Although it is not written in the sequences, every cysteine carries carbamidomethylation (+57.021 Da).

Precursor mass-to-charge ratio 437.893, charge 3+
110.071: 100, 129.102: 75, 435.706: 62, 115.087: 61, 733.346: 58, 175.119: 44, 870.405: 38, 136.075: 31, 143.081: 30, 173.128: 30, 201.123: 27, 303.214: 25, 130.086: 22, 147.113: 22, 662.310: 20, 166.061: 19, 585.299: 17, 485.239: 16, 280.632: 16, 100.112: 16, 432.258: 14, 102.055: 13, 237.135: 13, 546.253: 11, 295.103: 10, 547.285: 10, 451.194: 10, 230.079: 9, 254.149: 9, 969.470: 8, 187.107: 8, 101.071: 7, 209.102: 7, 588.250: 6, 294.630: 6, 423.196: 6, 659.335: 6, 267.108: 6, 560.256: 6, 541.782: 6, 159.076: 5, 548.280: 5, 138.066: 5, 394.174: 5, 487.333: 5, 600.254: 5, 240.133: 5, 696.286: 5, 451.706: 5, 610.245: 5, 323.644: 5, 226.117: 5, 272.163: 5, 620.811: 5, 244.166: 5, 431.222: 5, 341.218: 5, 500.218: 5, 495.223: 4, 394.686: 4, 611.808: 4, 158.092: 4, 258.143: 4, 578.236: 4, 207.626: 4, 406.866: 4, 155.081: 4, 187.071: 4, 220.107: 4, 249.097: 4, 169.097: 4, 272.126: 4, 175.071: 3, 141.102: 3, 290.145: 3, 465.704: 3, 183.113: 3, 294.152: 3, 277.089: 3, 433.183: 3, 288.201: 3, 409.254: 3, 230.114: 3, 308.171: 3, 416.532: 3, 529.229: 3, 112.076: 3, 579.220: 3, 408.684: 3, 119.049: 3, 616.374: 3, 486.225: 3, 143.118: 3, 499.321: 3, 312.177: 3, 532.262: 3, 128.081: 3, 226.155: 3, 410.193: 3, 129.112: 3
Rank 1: AASLVHADDEKR
Estimated probability: 99%
PTMs: none
Chemical formula: C54H90N18O20
Calculated mass: 1310.6579 Da
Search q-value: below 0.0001
Source protein: Transcription cofactor vestigial-like protein 4 (VGLL4, Q14135)
Protein positions: 11-22
Precursor neutral mass: 1310.657 Da
Peaks accounted for: 110.07: imm H | 435.71: y7^2 | 115.09: a2 | 733.35: y6 | 175.12: y1 | 870.41: y7 | 143.08: b2 | 173.13: int. SL-CO | 201.12: int. SL | 303.21: y2 | 662.31: y5 | 585.30: y10^2 | 485.24: y8^2 | 432.26: y3 | 102.06: imm E | 237.14: int. VH | 547.29: y4 | 969.47: y8 | 209.10: int. HA | 423.20: int. VHAD | 541.78: y9^2 | 159.08: int. AS | 240.13: int. EK-H2O | 620.81: y11^2 | 611.81: y11-H2O^2 | 158.09: y1-NH3 | 258.14: int. EK | 207.63: y3-H2O^2 | 187.07: int. AD | 183.11: int. SL-H2O | 230.11: b3 | 308.17: int. VHA | 129.11: imm R

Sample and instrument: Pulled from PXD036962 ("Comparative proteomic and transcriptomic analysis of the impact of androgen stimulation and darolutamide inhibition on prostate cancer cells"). Sample source (organism): Homo sapiens. VCaP cells lysed in 5% SDS, trypsin digestion (S-trap), high-pH reverse phase fractionation into 6 fractions, 2 h nanoLC-MS/MS on Q Exactive Plus, label-free quantification with MaxQuant. Enzyme: trypsin. Note that the data were acquired on Q Exactive Plus with HCD fragmentation.